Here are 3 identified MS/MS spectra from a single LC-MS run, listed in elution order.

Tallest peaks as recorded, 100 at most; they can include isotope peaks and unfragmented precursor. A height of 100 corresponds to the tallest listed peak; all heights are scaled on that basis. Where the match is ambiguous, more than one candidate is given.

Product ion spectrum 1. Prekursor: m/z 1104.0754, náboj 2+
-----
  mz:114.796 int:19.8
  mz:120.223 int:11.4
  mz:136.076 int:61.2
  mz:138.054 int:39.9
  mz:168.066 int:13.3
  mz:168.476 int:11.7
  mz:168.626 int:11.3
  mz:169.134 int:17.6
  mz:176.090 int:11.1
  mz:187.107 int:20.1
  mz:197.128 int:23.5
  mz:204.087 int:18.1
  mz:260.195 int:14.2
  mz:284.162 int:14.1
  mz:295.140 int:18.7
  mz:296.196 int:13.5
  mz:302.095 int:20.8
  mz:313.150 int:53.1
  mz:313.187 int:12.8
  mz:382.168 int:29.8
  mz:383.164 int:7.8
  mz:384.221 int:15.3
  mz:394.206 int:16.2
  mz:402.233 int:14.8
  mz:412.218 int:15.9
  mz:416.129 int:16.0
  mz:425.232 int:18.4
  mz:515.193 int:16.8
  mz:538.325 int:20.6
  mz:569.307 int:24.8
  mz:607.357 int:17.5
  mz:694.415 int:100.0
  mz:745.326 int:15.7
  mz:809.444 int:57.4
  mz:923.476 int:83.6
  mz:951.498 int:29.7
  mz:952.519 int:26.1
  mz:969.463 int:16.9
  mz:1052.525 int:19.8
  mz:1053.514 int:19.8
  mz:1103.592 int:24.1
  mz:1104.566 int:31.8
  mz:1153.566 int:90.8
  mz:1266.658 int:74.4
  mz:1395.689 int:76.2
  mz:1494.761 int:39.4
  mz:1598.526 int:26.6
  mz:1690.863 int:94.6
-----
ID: VGSSVSPVVELTENN[+0.9840]GLYTLK (confidence 0.98)
Modified residues: deamidation on N15; Chemical formula: C97H159N23O35; Backbone bonds with an ion: 10 of 20; Precursor neutral mass: 2206.136 Da
Peak assignments: 136.076 is imm. Y, 169.134 is int. PV-CO, 187.107 is int. SV, 197.128 is int. PV, 260.195 is y2, 296.196 is int. PVV, 313.150 is b4-H2O, 412.218 is b5-H2O, 538.325 is int. PVVEL, 694.415 is y6, 809.444 is y7, 923.476 is y8, 1052.525 is y9, 1153.566 is y10, 1266.658 is y11, 1395.689 is y12, 1494.761 is y13, 1690.863 is y15

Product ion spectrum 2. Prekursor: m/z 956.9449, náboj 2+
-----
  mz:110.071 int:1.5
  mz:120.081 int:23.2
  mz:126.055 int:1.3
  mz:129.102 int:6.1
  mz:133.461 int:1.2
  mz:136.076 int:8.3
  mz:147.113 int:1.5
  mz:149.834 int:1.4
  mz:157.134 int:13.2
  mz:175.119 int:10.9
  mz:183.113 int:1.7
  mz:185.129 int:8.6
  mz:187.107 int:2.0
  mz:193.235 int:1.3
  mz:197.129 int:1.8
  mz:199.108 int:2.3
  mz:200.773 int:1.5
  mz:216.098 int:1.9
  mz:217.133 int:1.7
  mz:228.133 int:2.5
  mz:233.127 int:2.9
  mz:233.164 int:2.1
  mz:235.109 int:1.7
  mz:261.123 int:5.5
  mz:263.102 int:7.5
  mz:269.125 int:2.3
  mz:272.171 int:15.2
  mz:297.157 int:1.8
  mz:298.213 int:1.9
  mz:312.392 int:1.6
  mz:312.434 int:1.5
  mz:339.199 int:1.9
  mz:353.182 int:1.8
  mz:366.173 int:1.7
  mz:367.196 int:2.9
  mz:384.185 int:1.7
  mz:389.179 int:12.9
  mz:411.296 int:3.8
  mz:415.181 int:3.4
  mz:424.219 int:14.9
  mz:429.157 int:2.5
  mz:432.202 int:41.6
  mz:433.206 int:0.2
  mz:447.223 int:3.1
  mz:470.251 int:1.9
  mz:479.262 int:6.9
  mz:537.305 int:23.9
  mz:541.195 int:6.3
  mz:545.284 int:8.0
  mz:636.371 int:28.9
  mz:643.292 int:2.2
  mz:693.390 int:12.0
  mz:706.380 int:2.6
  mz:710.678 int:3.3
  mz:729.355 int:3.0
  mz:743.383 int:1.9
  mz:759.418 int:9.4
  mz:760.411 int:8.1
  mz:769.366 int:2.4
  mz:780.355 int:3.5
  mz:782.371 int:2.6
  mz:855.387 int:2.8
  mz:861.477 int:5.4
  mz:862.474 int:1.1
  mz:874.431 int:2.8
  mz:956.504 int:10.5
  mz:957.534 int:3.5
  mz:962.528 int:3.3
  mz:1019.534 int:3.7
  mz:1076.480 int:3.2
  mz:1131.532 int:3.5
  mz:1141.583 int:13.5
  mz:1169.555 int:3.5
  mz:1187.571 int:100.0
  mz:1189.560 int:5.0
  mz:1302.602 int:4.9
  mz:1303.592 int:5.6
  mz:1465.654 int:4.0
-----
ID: ALFDYDPSEDTLLPC[+57.0215]R via the M+1 peak (confidence 0.99)
Modified residues: carbamidomethylation on C15; Chemical formula: C84H126N20O29S; Backbone bonds with an ion: 9 of 15; Precursor neutral mass: 1911.875 Da (M+1 peak)
Peak assignments: 120.081 is imm. F, 136.076 is imm. Y, 157.134 is a2, 175.119 is y1, 185.129 is b2, 235.109 is int. FD-CO, 263.102 is int. FD, 415.181 is y3-NH3, 432.202 is y3, 433.206 is y3 M+1, 447.223 is b4, 541.195 is int. FDYD, 545.284 is y4, 643.292 is y11-NH3++, 759.418 is y6, 855.387 is y14-H2O++, 874.431 is y7, 1169.555 is y10-H2O, 1187.571 is y10, 1302.602 is y11, 1465.654 is y12

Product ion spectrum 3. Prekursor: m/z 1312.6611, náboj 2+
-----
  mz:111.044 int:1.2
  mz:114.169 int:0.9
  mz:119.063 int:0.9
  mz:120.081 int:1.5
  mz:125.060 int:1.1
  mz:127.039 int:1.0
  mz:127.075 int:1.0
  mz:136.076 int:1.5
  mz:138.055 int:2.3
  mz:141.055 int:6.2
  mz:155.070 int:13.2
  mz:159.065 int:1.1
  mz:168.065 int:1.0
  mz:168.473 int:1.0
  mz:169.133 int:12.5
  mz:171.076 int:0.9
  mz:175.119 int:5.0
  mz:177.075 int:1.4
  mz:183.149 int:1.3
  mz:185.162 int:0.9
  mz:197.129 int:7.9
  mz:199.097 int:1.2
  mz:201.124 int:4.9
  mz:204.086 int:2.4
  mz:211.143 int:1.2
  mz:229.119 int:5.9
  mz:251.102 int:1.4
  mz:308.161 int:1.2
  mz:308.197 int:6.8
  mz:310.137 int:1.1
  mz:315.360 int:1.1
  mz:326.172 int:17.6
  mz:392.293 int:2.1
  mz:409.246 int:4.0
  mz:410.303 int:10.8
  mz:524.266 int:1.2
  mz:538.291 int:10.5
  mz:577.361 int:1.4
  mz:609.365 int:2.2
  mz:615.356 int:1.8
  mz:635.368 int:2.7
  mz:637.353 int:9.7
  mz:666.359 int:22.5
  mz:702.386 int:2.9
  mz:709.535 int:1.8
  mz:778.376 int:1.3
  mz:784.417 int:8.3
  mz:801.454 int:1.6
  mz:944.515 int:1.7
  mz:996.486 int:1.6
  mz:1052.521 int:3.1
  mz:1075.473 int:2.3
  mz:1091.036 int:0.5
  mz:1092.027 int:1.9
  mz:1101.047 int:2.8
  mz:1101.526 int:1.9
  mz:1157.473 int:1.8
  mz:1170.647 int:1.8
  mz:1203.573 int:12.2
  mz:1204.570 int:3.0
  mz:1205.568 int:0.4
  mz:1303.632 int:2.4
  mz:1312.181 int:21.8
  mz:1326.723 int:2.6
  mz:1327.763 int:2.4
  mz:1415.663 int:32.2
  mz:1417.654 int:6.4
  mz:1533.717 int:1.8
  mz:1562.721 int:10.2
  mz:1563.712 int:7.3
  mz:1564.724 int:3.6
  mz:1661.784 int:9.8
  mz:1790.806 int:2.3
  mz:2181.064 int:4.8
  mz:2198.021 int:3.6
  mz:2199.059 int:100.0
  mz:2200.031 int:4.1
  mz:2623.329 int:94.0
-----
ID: DLPVPPLTEVFPDKYMDSGIFSR via the M+1 peak (confidence 0.99)
Modified residues: none; Chemical formula: C121H183N27O36S; Backbone bonds with an ion: 11 of 22; Precursor neutral mass: 2623.308 Da (M+1 peak)
Peak assignments: 120.081 is imm. F, 136.076 is imm. Y, 169.133 is int. PV-CO, 175.119 is y1, 183.149 is int. LP-CO, 197.129 is int. PV, 201.124 is a2, 211.143 is int. LP, 229.119 is b2, 308.161 is b3-H2O, 308.197 is int. PPL, 326.172 is b3, 637.353 is int. PPLTEV, 666.359 is y6, 944.515 is b9-H2O, 1075.473 is y9, 1091.036 is y19-H2O++, 1203.573 is y10, 1204.570 is y10 M+1, 1205.568 is y10 M+2, 1303.632 is parent-NH3++, 1415.663 is y12, 1562.721 is y13, 1563.712 is y13 M+1, 1564.724 is y13 M+2, 1661.784 is y14, 1790.806 is y15, 2181.064 is y19-H2O, 2198.021 is b20-NH3, 2199.059 is y19

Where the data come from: Derived from Apis mellifera. The digesting enzyme was trypsin. Instrument: Q Exactive.